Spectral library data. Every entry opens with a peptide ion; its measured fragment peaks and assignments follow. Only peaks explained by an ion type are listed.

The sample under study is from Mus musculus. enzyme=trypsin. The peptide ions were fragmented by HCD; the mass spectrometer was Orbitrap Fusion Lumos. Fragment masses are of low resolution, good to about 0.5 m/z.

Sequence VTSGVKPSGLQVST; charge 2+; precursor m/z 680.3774
173.1 = 44 "a2";
183.1 = 18 "b2-H2O";
189.1 = 37 "y2-H2O";
201.1 = 76 "b2";
207.0 = 56 "y2";
270.1 = 37 "b3-H2O";
288.2 = 12 "b3";
317.2 = 29 "a4";
327.2 = 17 "b4-H2O";
345.2 = 18 "b4";
416.2 = 18 "a5 or y4-H2O";
444.3 = 25 "b5";
527.8 = 44 "b11^2 or y11-H2O^2";
554.4 = 23 "b6-H2O";
572.3 = 12 "b6";
621.0 = 11 "b13^2";
671.6 = 23 "p-H2O^2";
813.5 = 18 "b9";
926.6 = 60 "b10";
927.6 = 25 "b10 13C";
1054.6 = 100 "b11";
1055.6 = 49 "b11 13C";
1153.7 = 32 "b12";
1154.7 = 14 "b12 13C";
1159.7 = 14 "y12"
Match confidence: 99%

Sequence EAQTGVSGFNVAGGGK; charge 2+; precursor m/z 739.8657
129.1 = 11 "y1-H2O";
147.1 = 15 "y1";
173.1 = 10 "a2";
183.1 = 15 "b2-H2O";
187.1 = 10 "y2-NH3";
201.1 = 15 "b2";
204.1 = 8 "y2";
261.1 = 11 "y3";
311.1 = 18 "b3-H2O";
318.2 = 32 "y4";
329.1 = 19 "b3";
389.2 = 40 "y5";
412.2 = 12 "b4-H2O";
430.1 = 9 "b4";
469.2 = 12 "b5-H2O";
487.2 = 10 "b5";
488.3 = 16 "y6";
568.3 = 8 "b6-H2O";
602.3 = 21 "y7";
749.4 = 13 "y8";
806.5 = 29 "y9";
893.5 = 100 "y10";
894.5 = 36 "y10 13C";
992.6 = 21 "y11";
1049.6 = 47 "y12";
1050.7 = 19 "y12 13C";
1132.6 = 8 "y13-H2O";
1150.7 = 46 "y13";
1151.7 = 18 "y13 13C"
Match confidence: 99%

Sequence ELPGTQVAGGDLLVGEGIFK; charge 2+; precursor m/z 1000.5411
129.2 = 15 "y1-H2O";
147.1 = 10 "y1";
215.1 = 26 "a2";
243.1 = 9 "b2";
294.2 = 37 "y2";
340.2 = 12 "b3";
464.3 = 35 "y4";
608.3 = 10 "b6-H2O";
626.4 = 10 "b6";
650.4 = 59 "y6";
651.4 = 20 "y6 13C";
725.5 = 10 "b7";
749.5 = 33 "y7";
750.4 = 14 "y7 13C";
862.6 = 27 "y8";
863.6 = 10 "y8 13C";
870.7 = 37 "y18-H2O^2";
879.5 = 71 "y18^2";
957.5 = 15 "y9-H2O";
975.7 = 16 "y9";
1147.7 = 19 "y11";
1148.7 = 11 "y11 13C";
1204.7 = 59 "y12";
1205.7 = 53 "y12 13C";
1275.8 = 100 "y13";
1276.8 = 92 "y13 13C";
1374.8 = 34 "y14"
Match confidence: 99%